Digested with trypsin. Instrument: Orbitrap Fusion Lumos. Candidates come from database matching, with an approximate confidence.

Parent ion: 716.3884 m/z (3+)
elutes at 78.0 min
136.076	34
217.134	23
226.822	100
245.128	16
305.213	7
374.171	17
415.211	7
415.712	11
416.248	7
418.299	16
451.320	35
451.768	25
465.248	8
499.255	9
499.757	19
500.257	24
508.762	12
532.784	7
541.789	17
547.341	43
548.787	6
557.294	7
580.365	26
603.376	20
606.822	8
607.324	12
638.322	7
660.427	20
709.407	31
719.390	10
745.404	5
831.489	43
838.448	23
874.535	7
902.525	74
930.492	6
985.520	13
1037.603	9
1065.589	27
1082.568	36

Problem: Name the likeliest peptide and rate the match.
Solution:
1. [TMTpro]-IQ[Deamidated]IGNAYPFEEEK[TMTpro] (99%)

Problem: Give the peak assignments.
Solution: 136.076 -> Imm-Y; 217.134 -> int. PF-CO; 245.128 -> int. PF; 305.213 -> intact tag; 374.171 -> int. PFE; 418.299 -> b1; 451.320 -> y1; 532.784 -> y6-H2O^2; 541.789 -> y6^2; 547.341 -> b2; 580.365 -> y2; 660.427 -> b3; 709.407 -> y3; 831.489 -> b5; 838.448 -> y4; 874.535 -> a6; 902.525 -> b6; 985.520 -> y5; 1065.589 -> b7; 1082.568 -> y6

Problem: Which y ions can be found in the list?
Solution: y1, y2, y3, y4, y5 and y6.